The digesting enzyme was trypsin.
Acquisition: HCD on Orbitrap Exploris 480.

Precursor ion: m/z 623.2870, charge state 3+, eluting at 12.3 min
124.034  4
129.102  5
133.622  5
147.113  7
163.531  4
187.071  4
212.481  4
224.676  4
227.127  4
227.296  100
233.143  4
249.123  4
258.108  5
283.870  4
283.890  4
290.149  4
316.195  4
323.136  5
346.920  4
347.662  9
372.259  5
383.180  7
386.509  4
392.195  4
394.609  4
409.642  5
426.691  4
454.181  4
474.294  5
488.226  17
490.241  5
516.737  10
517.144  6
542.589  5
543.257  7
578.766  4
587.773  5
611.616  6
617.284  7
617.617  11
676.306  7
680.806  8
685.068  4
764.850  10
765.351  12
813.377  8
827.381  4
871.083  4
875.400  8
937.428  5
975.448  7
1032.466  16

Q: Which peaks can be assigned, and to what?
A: y1-H2O (129.10), y1 (147.11), int(AAD) (258.11), b4-NH3 (323.14), y3 (372.26), y8 2+ (488.23), b6-H2O (490.24), y9 2+ (516.74), y16 3+ (542.59), y11-H2O 2+ (578.77), y11 2+ (587.77), precursor-H2O 3+ (617.28), precursor-NH3 3+ (617.62), b8-H2O (676.31), y13 2+ (680.81), y15 2+ (764.85), b9 (765.35), y16 2+ (813.38), b11-H2O (875.40), y8 (975.45), y9 (1032.47)

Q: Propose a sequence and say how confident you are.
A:
* QGGPPAADAAGPDDM[Oxidation]EPKK (confidence 99%)